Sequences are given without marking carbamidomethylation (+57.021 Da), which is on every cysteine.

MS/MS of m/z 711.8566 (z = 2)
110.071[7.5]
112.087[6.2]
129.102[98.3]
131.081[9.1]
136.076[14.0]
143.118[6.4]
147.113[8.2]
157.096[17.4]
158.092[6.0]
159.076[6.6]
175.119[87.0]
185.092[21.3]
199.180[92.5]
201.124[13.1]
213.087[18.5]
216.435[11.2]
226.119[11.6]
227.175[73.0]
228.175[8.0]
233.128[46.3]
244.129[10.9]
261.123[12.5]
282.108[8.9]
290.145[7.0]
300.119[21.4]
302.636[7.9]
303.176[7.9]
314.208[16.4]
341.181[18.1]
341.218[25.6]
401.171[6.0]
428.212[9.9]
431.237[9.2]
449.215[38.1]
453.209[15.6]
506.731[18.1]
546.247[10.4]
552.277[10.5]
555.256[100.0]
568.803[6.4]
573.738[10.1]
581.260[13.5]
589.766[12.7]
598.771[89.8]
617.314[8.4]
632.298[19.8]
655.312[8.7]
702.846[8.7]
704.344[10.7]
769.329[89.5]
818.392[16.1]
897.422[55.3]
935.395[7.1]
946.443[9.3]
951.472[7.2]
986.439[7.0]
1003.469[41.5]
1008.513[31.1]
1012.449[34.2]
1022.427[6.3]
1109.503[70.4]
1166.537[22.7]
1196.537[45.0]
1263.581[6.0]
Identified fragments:
y1 175.119
y2 290.145
y3 453.209
y4 552.277
y6 769.329
y7 897.422
y7^2+ 449.215
y8 1012.449
y8^2+ 506.731
y9 1109.503
y9^2+ 555.256
y10 1196.537
y10^2+ 598.771
y11^2+ 655.312
b2 227.175
b3 314.208
y1-NH3 158.092
y9-H2O^2+ 546.247
y10-H2O^2+ 589.766
a2 199.180
prec-H2O^2+ 702.846
internal-SP-CO 157.096
internal-SP 185.092
internal-LS 201.124
internal-PD 213.087
internal-DK 244.129
internal-SPD-H2O 282.108
internal-SPD 300.119
internal-PDK 341.181
internal-SPDK 428.212
immonium R-NH3 112.087
immonium Y 136.076
Suggested sequence: LLSPDKGCVYDR (0.99)
Modifications: only the fixed ones; Molecular formula: C61H99N17O20S; Precursor error: +0.9 ppm; Backbone bonds with an ion: 10 of 11; Species: Echinococcus multilocularis; Order not shown by the fragments: G7-C8

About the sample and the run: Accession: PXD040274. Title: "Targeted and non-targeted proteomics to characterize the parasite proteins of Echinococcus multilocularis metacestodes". Source organism: Echinococcus multilocularis. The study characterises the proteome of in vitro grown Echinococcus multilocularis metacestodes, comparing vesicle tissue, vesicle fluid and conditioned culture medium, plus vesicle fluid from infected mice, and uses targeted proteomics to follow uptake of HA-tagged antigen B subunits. Sample conditions: material: metacestode vesicle tissue; method: nanoLC C18, Q Exactive, data-dependent label-free. The enzyme used for digestion was trypsin. Fragmentation: HCD.